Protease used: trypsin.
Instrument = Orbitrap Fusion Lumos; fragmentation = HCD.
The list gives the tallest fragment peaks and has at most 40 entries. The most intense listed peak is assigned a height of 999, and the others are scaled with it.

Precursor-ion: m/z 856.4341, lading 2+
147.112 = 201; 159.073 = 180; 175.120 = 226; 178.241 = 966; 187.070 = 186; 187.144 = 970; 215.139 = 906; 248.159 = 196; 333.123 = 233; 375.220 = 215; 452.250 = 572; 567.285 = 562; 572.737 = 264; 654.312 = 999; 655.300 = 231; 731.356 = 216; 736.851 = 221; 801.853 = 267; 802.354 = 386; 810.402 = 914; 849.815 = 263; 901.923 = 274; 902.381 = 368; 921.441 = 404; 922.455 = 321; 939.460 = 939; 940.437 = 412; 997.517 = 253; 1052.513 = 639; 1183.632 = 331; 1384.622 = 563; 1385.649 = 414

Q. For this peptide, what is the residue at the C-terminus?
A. Lysine, symbol K.

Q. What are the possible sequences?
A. TLISNMIEGVSN[+0.9840]GFTK
Confidence: 0.98
Alternatives: nothing close

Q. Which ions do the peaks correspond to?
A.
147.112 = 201 [y1]; 159.073 = 180 [unassigned]; 175.120 = 226 [unassigned]; 178.241 = 966 [unassigned]; 187.070 = 186 [int. EG]; 187.144 = 970 [a2]; 215.139 = 906 [b2]; 248.159 = 196 [y2]; 333.123 = 233 [int. SNM]; 375.220 = 215 [unassigned]; 452.250 = 572 [y4]; 567.285 = 562 [y5]; 572.737 = 264 [unassigned]; 654.312 = 999 [y6]; 655.300 = 231 [unassigned]; 731.356 = 216 [unassigned]; 736.851 = 221 [unassigned]; 801.853 = 267 [unassigned]; 802.354 = 386 [unassigned]; 810.402 = 914 [y8]; 849.815 = 263 [unassigned]; 901.923 = 274 [unassigned]; 902.381 = 368 [unassigned]; 921.441 = 404 [y9-18]; 922.455 = 321 [unassigned]; 939.460 = 939 [y9]; 940.437 = 412 [unassigned]; 997.517 = 253 [unassigned]; 1052.513 = 639 [y10]; 1183.632 = 331 [unassigned]; 1384.622 = 563 [y13]; 1385.649 = 414 [unassigned]

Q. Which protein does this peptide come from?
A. Large ribosomal subunit protein uL6c (rpl6, M9PQZ1), residues 70 to 85.

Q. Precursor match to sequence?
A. m/z calculated: 856.4322. Resulting error: +2.2 ppm.

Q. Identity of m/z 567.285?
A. The peak at m/z 567.285 is the ion y5, which here means the last 5 residues (NGFTK), charge 1+.